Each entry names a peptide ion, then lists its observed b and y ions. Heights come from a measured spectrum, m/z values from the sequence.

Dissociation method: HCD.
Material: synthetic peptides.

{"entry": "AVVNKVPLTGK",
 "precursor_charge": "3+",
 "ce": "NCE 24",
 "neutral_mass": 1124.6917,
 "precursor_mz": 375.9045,
 "mz": [147.11,153.09,171.11,204.13,256.66,258.16,270.18,305.18,307.70,354.72,371.74,384.22,418.27,428.77,461.79,478.30,512.32,515.32,527.83,611.39,614.39,742.48,856.53],
 "abundance": [3,1,32,7,1,25,3,23,1,2,8,4,10,42,1,100,10,85,12,8,17,11,4],
 "annotation": ["y1","y3 2+","b2","y2","b5 2+","y5 2+","b3","y3","y6 2+","b7 2+","y7 2+","b4","y4","y8 2+","b9 2+","y9 2+","b5","y5","y10 2+","b6","y6","y7","y8"]}

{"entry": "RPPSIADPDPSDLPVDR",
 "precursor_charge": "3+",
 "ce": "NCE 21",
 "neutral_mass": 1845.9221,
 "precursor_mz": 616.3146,
 "mz": [175.12,243.64,254.16,311.69,369.20,389.21,417.73,438.25,449.74,475.24,486.27,523.77,551.33,555.77,567.28,599.35,613.29,622.37,624.80,681.34,714.38,737.39,801.41,898.46,949.47,1013.49,1046.53,1110.54],
 "abundance": [2,4,1,1,5,1,2,2,100,9,23,7,4,21,5,5,5,9,11,8,8,38,11,25,41,1,10,2],
 "annotation": ["y1","y4 2+","b2","b6 2+","b7 2+","y3","b8 2+","b4","y8 2+","b9 2+","y4","b10 2+","b5","y10 2+","b11 2+","y5","y11 2+","b6","b12 2+","b13 2+","y6","b7","y7","y8","b9","y9","b10","y10"]}

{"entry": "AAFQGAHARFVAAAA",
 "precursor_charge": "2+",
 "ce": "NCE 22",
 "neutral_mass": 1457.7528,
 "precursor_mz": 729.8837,
 "mz": [161.09,232.13,303.17,529.27,546.27,578.80,585.31,614.32,649.84,658.85,683.33,685.36,705.40,776.44,913.50,1156.60,1169.62],
 "abundance": [3,2,3,5,2,21,10,36,80,9,4,100,3,3,5,3,3],
 "annotation": ["y2","y3","y4","b10 2+","b6","b11 2+","y12 2+","b12 2+","b13 2+","y13 2+","b7","b14 2+","y7","y8","y9","b11","y12"]}

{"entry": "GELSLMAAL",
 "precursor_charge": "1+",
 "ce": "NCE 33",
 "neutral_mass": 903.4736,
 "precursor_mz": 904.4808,
 "mz": [132.10,187.07,203.14,274.18,300.16,387.19,500.27,631.31,702.35],
 "abundance": [7,87,31,16,100,73,25,14,10],
 "annotation": ["y1","b2","y2","y3","b3","b4","b5","b6","b7"]}

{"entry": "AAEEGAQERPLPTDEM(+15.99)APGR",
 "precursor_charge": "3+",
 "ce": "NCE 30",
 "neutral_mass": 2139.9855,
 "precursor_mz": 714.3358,
 "mz": [143.08,175.12,272.12,274.14,329.19,338.66,400.23,401.17,458.19,471.72,495.22,520.24,529.23,547.27,600.29,676.31,678.34,742.86,791.34,806.89,842.41,870.92,892.38,935.44,942.43,989.44,999.96,1035.48,1152.56,1199.57],
 "abundance": [40,5,19,1,9,1,6,6,4,5,30,3,3,7,3,15,13,21,8,34,25,100,7,64,4,22,36,4,6,4],
 "annotation": ["b2","y1","b3","y5 2+","y3","y6 2+","y4","b4","b5","b9 2+","y9 2+","b10 2+","b6","y5","y11 2+","y6","y12 2+","y13 2+","y7","y14 2+","y15 2+","y16 2+","y8","y17 2+","b9","y9","y18 2+","y19 2+","b11","y11"]}

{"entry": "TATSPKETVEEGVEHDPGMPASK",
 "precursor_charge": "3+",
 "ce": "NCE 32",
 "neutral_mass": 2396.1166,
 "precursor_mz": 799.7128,
 "mz": [147.11,173.09,234.14,274.14,402.23,470.22,522.76,534.74,612.79,615.80,687.35,791.36,798.38,802.38,816.41,855.89,915.48,932.93,939.44,970.46,998.45,1018.98,1044.52,1068.48,1113.02,1230.58,1329.65,1458.70],
 "abundance": [19,16,32,5,69,25,4,5,6,5,100,7,9,20,6,63,7,26,24,6,33,16,6,8,15,14,8,7],
 "annotation": ["y1","b2","y2","b3","y4","y9 2+","b10 2+","y10 2+","y12 2+","b12 2+","y7","y15 2+","b15 2+","y8","b8","b16 2+","b9","b18 2+","y9","y18 2+","b19 2+","y19 2+","b10","y10","y21 2+","b12","b13","b14"]}

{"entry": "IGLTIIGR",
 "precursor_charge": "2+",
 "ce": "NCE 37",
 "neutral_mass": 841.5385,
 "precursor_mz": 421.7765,
 "mz": [171.11,175.12,229.66,232.14,280.18,284.20,345.22,385.24,458.31,498.33,559.36,672.44,729.46],
 "abundance": [32,30,1,18,1,5,39,11,45,1,84,21,100],
 "annotation": ["b2","y1","y4 2+","y2","y5 2+","b3","y3","b4","y4","b5","y5","y6","y7"]}